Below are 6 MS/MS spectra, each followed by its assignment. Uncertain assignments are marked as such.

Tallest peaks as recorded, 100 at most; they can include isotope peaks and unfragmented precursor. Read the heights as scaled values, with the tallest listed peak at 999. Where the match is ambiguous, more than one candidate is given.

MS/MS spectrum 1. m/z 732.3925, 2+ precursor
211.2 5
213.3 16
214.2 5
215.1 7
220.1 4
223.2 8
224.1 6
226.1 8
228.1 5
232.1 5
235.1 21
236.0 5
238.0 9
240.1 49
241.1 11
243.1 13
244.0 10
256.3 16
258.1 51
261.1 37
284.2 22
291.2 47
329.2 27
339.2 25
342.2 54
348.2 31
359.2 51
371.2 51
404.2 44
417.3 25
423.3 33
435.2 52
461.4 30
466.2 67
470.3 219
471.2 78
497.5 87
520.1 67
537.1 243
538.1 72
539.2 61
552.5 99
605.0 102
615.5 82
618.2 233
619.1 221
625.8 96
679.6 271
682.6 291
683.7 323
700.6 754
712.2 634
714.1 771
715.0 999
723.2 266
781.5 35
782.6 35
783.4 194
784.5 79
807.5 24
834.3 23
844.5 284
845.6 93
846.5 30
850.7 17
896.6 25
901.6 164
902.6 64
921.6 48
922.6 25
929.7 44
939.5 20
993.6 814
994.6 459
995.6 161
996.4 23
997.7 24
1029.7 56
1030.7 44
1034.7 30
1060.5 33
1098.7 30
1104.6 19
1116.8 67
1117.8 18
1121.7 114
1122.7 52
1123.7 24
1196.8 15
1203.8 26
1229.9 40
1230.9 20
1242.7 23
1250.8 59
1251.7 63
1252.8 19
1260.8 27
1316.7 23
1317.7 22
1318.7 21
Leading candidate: SM(+15.99)LSKPE(+57.02)TLSIGK [0.50]; or SM(+15.99)LSK(+57.02)PETLSIGK [0.25]
Peak identities under the best match: prec-H2O^2 723.2, y6 618.2, y8 901.6, y11^2 615.5, y8 13C 902.6, y9 1029.7, b4 435.2, y9 13C 1030.7, y4 404.2, y11 1229.9, b9 1060.5, b3 348.2, y10-H2O 1098.7, b11 1260.8, b4-H2O 417.3, b11-H2O 1242.7, b2 235.1, y11 13C 1230.9

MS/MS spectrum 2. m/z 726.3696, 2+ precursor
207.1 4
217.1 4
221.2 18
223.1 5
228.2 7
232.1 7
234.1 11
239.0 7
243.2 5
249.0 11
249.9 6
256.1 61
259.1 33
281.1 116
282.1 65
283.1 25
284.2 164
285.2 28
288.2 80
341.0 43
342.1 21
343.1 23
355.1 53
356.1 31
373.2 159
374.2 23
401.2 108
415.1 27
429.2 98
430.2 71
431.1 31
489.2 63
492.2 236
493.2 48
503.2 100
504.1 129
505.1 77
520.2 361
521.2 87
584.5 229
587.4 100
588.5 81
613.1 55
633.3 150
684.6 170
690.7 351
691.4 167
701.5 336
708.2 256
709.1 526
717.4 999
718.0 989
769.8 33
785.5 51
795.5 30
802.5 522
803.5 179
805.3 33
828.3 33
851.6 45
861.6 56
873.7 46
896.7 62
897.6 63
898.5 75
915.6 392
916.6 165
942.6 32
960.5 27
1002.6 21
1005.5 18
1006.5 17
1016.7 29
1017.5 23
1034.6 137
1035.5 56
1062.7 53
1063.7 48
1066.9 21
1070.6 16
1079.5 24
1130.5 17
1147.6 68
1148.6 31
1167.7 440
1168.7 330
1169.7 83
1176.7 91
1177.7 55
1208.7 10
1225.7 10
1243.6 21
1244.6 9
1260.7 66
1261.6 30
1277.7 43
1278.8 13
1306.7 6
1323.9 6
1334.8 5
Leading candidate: QM(+15.99)NFLTNE(+57.02)LIR [0.75]
Peak identities: prec-H2O^2 717.4, y6 802.5, y7 915.6, b4-NH3 520.2, y5 701.5, y6 13C 803.5, y7 13C 916.6, b3-NH3 373.2, b5-NH3 633.3, b8-NH3 1034.6, y3 401.2, y4 587.4, y9 1176.7, b4-NH3 13C 521.2, y2 288.2, y7-NH3 898.5, b9-NH3 1147.6, b10-NH3 1260.7, y7-H2O 897.6, b8-NH3 13C 1035.5, y9 13C 1177.7, y8 1062.7, y6-NH3 785.5, b10 1277.7, b2-NH3 259.1, b9-NH3 13C 1148.6, b10-NH3 13C 1261.6, b3-NH3 13C 374.2, b10 13C 1278.8

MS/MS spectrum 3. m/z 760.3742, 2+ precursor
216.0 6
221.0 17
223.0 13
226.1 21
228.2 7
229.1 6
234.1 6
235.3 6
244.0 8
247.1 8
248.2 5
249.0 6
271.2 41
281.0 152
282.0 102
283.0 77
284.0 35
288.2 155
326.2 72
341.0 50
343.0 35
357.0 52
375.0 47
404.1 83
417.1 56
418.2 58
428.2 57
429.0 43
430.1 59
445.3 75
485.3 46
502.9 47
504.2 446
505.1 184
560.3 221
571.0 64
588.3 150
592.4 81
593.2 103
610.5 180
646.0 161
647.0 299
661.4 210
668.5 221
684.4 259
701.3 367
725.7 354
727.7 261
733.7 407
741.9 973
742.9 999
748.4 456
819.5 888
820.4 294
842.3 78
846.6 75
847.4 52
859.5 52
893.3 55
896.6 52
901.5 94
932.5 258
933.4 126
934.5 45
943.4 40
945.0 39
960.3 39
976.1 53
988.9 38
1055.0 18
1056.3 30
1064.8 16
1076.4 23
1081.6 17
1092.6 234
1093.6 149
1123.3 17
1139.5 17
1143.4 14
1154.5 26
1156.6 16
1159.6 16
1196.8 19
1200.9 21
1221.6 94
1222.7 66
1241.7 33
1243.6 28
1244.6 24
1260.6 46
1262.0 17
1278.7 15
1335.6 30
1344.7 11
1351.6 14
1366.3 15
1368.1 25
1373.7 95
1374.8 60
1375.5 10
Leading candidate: ALNEC(+57.02)IASTS(+27.99)NALK [0.90]
Mods: carbamidomethylation on C5 and formylation on S10
Calculated monoisotopic mass: 1518.7348 Da
Precursor mass error: -0.6 ppm
Species: Saccharomyces cerevisiae
Peak identities: y8 819.5, y7 748.4, b6 701.3, y8 13C 820.4, b6-NH3 684.4, y9 932.5, y10 1092.6, y5 or a5 560.3, y12^2 668.5, y6 661.4, b3-H2O 281.0, b5 588.3, y10 13C 1093.6, y9 13C 933.4, b13 1373.7, y11 1221.6, b8-NH3 842.3, y4 445.3, y11 13C 1222.7, b13 13C 1374.8, b8 859.5, b12 1260.6, a3 271.2, b9-NH3 943.4, b9 960.3, y12 1335.6, b12-NH3 1243.6, b12-NH3 13C 1244.6

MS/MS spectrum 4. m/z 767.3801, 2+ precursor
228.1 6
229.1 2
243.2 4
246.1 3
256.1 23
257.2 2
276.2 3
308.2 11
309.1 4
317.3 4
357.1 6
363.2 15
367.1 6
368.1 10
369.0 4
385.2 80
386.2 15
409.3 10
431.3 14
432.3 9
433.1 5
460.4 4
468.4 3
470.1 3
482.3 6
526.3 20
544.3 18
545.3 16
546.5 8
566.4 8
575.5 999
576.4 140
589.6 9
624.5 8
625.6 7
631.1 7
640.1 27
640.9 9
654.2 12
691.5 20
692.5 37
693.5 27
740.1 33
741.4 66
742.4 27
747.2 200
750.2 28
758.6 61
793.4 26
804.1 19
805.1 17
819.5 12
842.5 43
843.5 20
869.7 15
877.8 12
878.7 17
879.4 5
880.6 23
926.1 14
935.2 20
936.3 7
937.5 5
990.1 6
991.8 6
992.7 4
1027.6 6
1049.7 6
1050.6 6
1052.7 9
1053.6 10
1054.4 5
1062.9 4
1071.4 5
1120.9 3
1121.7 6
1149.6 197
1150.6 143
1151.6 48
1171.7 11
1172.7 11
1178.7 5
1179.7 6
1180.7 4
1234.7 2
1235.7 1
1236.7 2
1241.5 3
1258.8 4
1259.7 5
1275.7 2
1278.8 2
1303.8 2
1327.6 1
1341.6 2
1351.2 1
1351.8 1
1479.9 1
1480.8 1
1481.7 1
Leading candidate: (+27.99)-NIEPPLTSQYSTR [0.85]
Mods: formylation on the N-terminus
Calculated monoisotopic mass: 1532.7471 Da
Precursor mass error: -0.9 ppm
Species: Saccharomyces cerevisiae
Peak identities: y10^2 575.5, y10 1149.6, y10 13C 1150.6, b3 385.2, y6 741.4, prec-H2O^2 758.6, y7 842.5, b6 692.5, y11^2 640.1, y6 13C 742.4, b7 793.4, b2 256.1, b8 880.6, y7 13C 843.5, y4 526.3, b3 13C 386.2

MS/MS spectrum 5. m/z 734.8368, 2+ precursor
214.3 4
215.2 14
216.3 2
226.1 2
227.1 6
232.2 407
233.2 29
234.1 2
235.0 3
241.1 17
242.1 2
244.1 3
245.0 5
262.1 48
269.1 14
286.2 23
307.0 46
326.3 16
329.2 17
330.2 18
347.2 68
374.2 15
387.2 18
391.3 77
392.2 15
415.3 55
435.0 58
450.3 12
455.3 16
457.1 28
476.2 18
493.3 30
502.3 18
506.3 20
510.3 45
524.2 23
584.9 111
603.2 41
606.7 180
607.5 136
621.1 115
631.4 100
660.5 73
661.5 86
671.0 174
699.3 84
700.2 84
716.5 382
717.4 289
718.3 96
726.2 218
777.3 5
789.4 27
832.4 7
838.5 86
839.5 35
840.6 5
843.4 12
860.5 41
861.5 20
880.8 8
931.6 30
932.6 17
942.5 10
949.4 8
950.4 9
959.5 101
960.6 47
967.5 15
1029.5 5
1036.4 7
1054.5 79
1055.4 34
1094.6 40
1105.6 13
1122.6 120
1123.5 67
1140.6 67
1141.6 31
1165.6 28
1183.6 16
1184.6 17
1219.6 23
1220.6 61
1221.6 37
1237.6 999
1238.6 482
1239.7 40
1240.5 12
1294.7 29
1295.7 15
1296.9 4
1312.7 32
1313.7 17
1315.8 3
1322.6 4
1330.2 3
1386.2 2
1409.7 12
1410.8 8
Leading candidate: REESESAAVYN(+0.98)GR [0.99]
Mods: deamidation on N11
Calculated monoisotopic mass: 1467.6590 Da
Precursor mass error: +0.0 ppm
Species: Saccharomyces cerevisiae
Peak identities: b11 1237.6, b11 13C 1238.6, y2 232.2, prec-H2O^2 726.2, b10 1122.6, b9 959.5, b5 631.4, y8 838.5, y10 1054.5, y3 347.2, b10 13C 1123.5, b11-NH3 1220.6, b3 415.3, b9 13C 960.6, y4 510.3, b8 860.5, a10 1094.6, b11-NH3 13C 1221.6, y8 13C 839.5, y10 13C 1055.4, y12 1312.7, a9 931.6, y4-NH3 493.3, y11-H2O 1165.6, b7 789.4, b11-H2O 1219.6, b2 286.2, b8 13C 861.5, y12 13C 1313.7

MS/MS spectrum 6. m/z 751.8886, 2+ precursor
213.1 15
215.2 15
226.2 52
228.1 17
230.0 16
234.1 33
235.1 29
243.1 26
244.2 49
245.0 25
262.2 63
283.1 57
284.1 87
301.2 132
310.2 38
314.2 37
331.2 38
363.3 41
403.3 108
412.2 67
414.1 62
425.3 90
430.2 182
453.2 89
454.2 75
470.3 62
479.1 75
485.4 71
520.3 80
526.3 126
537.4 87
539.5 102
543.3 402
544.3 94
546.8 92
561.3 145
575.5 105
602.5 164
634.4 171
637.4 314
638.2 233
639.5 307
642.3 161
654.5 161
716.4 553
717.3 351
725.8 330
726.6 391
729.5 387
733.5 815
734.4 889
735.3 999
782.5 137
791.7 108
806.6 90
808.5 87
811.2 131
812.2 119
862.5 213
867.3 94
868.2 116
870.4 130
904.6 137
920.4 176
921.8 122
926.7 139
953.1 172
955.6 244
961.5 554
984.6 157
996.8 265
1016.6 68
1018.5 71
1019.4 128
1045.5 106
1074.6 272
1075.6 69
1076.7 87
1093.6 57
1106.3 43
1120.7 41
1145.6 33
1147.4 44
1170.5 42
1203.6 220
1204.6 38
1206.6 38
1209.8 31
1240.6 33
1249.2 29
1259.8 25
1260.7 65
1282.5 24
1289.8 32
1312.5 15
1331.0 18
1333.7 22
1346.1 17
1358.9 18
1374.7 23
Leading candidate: QNIESVEKEIE(+57.02)K [0.25]; or QNIESVEKE(+57.02)IEK [0.10]
Peak identities under the best match: b7-H2O 782.5, y4 575.5, y8 1018.5, b4 485.4, y10 1260.7, b2-NH3 226.2, y9 1147.4, b10 1170.5, b2 243.1, y11 1374.7, a2 215.2

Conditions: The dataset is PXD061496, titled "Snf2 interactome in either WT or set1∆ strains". In terms of species, the sample is from Saccharomyces cerevisiae. The study asks whether the histone H3K4 methyltransferase complex SET1C/COMPASS interacts with and methylates the SWI/SNF remodeler subunit Snf2 in vivo. GFP-tagged Snf2 was affinity-purified with GFP nanobodies from wild-type and set1 deletion yeast strains (three biological replicates each, plus untagged controls), and co-purifying proteins and modifications were identified by LC-MS/MS. Proteolysis: trypsin. Acquisition instrument: Orbitrap Fusion. Low-resolution MS/MS; allow 0.5 m/z on fragment masses.